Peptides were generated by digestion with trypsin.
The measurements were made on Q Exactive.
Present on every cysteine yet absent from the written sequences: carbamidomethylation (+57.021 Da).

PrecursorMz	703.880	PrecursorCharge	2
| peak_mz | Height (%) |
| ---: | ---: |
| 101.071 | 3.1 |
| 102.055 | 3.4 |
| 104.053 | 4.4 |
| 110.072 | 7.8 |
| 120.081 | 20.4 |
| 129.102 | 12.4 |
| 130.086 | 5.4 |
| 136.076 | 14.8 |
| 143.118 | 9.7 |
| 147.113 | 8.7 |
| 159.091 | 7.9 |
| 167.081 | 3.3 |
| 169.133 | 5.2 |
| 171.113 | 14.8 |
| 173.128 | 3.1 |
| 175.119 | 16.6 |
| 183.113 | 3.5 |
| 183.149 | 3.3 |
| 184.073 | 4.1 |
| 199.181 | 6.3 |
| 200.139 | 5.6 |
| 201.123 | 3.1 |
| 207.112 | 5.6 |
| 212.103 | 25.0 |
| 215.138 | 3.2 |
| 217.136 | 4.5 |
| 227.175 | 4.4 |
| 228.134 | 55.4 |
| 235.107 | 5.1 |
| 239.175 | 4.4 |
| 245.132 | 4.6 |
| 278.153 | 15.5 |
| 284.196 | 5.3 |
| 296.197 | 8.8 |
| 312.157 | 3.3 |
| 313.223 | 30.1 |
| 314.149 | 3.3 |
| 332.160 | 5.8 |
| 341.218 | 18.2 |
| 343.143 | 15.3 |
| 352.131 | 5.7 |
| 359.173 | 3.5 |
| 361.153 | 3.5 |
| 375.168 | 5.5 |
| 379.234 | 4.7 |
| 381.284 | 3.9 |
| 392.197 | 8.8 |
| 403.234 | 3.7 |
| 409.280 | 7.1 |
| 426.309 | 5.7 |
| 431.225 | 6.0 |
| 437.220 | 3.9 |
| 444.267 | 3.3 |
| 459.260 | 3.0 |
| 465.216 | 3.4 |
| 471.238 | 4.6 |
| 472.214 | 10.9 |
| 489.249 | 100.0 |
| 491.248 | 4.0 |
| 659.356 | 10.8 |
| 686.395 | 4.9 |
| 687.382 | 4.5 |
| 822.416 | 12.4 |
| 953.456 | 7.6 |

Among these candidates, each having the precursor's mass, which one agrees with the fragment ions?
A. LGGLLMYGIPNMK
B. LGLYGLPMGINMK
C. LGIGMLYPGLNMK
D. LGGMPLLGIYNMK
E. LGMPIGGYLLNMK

It's A: LGGLLMYGIPNMK.

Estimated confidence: 99%
Identified fragments:
mz,ion
147.113,y1 +K
278.153,y2 +M
392.197,y3 +N
489.249,y4 +P
659.356,y6 +GI
822.416,y7 +Y
953.456,y8 +M
171.113,b2 +LG
228.134,b3 +G
341.218,b4 +L
129.102,y1-H2O
130.086,y1-NH3
375.168,y3-NH3
471.238,y4-H2O
143.118,a2
200.139,a3
313.223,a4
199.181,LL-CO internal
212.103,PN internal
217.136,LM-CO internal
227.175,LL internal
245.132,LM internal
284.196,GLL internal
343.143,PNM internal
352.131,MYG internal
465.216,LMYG internal
104.053,immonium M
136.076,immonium Y